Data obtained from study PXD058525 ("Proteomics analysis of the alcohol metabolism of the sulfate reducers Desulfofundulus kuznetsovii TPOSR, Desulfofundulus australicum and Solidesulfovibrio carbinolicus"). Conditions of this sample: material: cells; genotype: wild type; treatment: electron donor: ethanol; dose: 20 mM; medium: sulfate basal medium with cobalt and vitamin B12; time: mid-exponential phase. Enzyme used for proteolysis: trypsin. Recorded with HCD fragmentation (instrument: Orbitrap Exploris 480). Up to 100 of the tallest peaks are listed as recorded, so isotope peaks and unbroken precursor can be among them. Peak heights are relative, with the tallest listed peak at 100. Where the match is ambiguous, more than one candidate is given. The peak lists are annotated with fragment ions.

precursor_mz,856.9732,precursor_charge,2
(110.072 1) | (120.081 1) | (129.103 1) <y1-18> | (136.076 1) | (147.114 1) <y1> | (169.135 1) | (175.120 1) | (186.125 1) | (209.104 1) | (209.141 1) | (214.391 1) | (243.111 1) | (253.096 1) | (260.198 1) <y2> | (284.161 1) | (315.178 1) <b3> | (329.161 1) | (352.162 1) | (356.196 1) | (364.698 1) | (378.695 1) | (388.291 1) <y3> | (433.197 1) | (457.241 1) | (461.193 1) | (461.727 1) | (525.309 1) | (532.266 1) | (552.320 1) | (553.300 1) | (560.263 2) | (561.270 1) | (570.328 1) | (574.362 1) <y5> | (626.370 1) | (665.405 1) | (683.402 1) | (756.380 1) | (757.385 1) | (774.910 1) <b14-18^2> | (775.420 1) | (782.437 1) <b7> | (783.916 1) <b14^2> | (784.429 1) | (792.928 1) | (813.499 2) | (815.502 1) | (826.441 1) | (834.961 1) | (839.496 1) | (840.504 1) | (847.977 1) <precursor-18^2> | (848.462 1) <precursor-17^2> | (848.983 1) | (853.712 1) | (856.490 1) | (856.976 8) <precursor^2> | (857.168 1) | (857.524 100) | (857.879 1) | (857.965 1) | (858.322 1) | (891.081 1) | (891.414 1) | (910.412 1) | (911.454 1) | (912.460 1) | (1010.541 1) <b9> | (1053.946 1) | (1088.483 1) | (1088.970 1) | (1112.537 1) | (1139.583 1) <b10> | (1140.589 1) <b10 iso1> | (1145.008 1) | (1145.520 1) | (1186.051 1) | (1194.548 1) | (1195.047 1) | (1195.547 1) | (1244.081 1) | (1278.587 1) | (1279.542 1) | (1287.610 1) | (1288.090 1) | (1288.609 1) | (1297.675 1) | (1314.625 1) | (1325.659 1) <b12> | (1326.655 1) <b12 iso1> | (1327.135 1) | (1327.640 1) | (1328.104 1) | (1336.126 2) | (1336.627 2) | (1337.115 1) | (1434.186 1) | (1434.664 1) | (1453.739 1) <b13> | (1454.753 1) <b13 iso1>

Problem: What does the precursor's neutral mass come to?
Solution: Taking the proton mass 1.00728 off the m/z and then multiplying by 2 gives 1711.932 Da.

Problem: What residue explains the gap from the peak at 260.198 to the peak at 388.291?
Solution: Delta = 128.093; match: lysine (K) (residue mass 128.095).

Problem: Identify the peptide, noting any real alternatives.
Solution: RGTPAWLEVEGEKLK (99%)

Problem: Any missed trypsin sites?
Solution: Uncut after R1 and K13; total 2.